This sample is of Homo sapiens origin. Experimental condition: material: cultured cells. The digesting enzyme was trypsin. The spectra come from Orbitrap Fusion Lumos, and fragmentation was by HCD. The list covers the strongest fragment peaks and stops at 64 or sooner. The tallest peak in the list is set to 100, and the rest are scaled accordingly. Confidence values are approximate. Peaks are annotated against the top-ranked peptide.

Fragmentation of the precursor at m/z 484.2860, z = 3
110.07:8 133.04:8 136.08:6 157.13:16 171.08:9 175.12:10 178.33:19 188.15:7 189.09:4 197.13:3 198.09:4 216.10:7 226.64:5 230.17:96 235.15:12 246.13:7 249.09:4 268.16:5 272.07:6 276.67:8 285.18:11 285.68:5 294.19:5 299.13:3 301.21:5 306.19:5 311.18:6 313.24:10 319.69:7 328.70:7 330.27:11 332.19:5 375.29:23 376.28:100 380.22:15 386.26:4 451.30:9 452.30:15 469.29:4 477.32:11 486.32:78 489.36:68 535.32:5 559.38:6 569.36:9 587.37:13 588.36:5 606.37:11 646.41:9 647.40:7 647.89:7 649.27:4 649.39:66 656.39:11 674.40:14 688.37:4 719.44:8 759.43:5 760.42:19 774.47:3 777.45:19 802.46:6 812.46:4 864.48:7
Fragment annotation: 376.28 y1 +K[TMT6plex]; 489.36 y2 +L; 649.39 y3 +C[Carbamidomethyl]; 777.45 y4 +Q; 864.48 y5 +S; 486.32 b2 +K[TMT6plex]Q; 587.37 b3 +T; 294.19 b3 2+; 674.40 b4 +S; 802.46 b5 +Q; 760.42 y4-NH3; 469.29 b2-NH3; 235.15 b2-NH3 2+; 569.36 b3-H2O; 285.18 b3-H2O 2+; 656.39 b4-H2O; 328.70 b4-H2O 2+; 330.27 a1; 559.38 a3; 646.41 a4; 774.47 a5; 171.08 int. TS-H2O; 189.09 int. TS; 198.09 int. SQ-H2O; 216.10 int. SQ; 133.04 imm C(cam); 230.17 whole tag
Shortlist:
* K[TMT6plex]QTSQC[Carbamidomethyl]LK[TMT6plex] (prob. 85%)
* [TMT6plex]-KQTSQC[Carbamidomethyl]LK[TMT6plex] (prob. 5%)
Modifications: a TMT 6/10/11-plex tag on K1, carbamidomethylation on C6 and a TMT 6/10/11-plex tag on K8
Molecular formula: C56[13C]8H113N15[15N]2O18S
Calculated mass: 1449.8379 Da
Intensity explained: 68%
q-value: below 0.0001
Protein match: Leucine--tRNA ligase, cytoplasmic (LARS1, Q9P2J5)
Position in protein: 541-548
Organism: Homo sapiens
Order not shown by the fragments: K1-Q2